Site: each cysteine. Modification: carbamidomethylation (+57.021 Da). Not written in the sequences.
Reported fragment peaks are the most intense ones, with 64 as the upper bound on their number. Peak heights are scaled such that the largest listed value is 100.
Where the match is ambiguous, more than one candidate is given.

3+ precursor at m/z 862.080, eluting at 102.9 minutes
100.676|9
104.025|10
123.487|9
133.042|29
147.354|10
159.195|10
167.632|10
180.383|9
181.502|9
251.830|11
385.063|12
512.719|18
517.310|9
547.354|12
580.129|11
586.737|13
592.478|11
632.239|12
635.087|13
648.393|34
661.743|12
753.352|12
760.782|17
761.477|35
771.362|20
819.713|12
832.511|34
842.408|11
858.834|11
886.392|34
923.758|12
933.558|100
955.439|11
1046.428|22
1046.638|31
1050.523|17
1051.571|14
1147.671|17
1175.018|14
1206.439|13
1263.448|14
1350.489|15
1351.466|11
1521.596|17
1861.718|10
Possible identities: {"(ac)-TFHETLDCCGSSTLTALTTSVLK": "firm, 99%"}
Mods: acetylation on the N-terminus
Calculated mass: 2583.2197 Da
Share of listed intensity explained: 56%
Backbone bonds with an ion: 13 of 22
Order not fixed by the main ion series: T1-L6, T19-K23
Fragment assignments:
547.354: y5
648.393: y6
761.477: y7
832.511: y8
933.558: y9
1046.638: y10
1147.671: y11
771.362: b6
886.392: b7
1046.428: b8
1206.439: b9
632.239: b10++
1350.489: b11
753.352: b6-H2O
760.782: b13-H2O++
133.042: imm C(cam)

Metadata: The biological material was derived from Homo sapiens. Digestion: trypsin. For these spectra the fragmentation method was HCD.